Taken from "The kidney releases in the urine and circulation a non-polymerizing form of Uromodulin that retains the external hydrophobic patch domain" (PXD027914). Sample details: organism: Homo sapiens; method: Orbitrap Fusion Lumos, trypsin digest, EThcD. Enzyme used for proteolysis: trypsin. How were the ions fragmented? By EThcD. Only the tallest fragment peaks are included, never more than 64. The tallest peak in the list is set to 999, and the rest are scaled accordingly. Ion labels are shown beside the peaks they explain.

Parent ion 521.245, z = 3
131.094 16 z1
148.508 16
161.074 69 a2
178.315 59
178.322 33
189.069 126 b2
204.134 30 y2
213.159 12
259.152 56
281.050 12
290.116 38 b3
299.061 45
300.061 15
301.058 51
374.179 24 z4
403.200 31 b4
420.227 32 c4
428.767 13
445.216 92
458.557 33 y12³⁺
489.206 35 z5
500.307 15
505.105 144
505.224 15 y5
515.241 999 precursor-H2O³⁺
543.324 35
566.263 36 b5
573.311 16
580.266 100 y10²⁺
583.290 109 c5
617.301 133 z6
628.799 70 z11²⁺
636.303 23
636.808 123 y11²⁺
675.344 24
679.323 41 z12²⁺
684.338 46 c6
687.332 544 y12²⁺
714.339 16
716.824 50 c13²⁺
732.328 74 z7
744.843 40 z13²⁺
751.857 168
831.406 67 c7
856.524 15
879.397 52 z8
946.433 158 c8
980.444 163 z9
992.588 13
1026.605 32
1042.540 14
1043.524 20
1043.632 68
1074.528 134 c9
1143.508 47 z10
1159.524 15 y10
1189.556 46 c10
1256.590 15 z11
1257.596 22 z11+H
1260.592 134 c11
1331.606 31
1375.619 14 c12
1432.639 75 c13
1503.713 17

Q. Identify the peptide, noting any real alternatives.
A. GMTLYTFDKDADGK, probability 99%